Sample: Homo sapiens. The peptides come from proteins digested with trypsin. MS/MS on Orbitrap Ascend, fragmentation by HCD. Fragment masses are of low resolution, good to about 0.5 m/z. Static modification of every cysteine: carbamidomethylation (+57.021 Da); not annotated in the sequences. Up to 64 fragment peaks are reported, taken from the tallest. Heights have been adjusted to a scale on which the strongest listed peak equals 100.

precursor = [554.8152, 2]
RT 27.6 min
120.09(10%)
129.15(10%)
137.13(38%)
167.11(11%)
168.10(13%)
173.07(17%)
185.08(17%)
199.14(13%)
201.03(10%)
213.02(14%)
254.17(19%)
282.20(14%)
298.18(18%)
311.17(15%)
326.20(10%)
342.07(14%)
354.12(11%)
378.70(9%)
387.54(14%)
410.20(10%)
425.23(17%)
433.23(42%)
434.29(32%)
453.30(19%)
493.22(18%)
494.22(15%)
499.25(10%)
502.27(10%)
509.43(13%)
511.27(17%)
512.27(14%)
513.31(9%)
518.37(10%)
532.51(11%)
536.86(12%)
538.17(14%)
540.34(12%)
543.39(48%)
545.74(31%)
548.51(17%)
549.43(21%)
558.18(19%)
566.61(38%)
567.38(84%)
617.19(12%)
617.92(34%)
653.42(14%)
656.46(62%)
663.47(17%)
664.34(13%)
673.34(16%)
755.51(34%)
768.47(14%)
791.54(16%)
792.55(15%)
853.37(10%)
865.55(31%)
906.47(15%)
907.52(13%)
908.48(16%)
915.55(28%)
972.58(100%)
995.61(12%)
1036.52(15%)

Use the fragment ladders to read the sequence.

The precursor has m/z 554.8152 and charge 2+, which gives a neutral mass of 1107.616 Da.

Starting from water plus a proton (19.018), the y series reads from the C-terminus:
y(n) 185.08: +166.06 = a gap (residues unknown)
y(n) 543.39: +358.31 = a gap (residues unknown)
y(n) 656.46: +113.07 = L/I
y(n) 755.51: +99.05 = V
y(n) 915.55: +160.04 = C(+57.02)
y(n) 972.58: +57.03 = G
What is left from the last y ion to MH+: 136.04 = a gap (residues unknown)

b series, reading in from the N-terminus, initial value a proton (1.007):
b(n) 354.12: +353.11 = a gap (residues unknown)
b(n) 453.30: +99.18 = V

Together the steps give [136.04 Da]GCVL[358.31 Da][166.06 Da], with each open stretch written as its mass. L = Leu or Ile.

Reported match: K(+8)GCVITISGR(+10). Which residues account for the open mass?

136.04: K(+8), 136.109 by calculation
358.31: TISG, 358.185 by calculation
166.06: R(+10), 166.109 by calculation
Its calculated mass is 1107.619 Da, and the precursor gives 1107.616.

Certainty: 0.99
Peak assignments:
ion	m/z
y1-H2O	167.11
y1	185.08
a3	326.20
b3	354.12
b4	453.30
y5	543.39
prec-H2O^2	545.74
b5-NH3	549.43
y6	656.46
y7	755.51
b9-H2O	906.47
y8	915.55
y9	972.58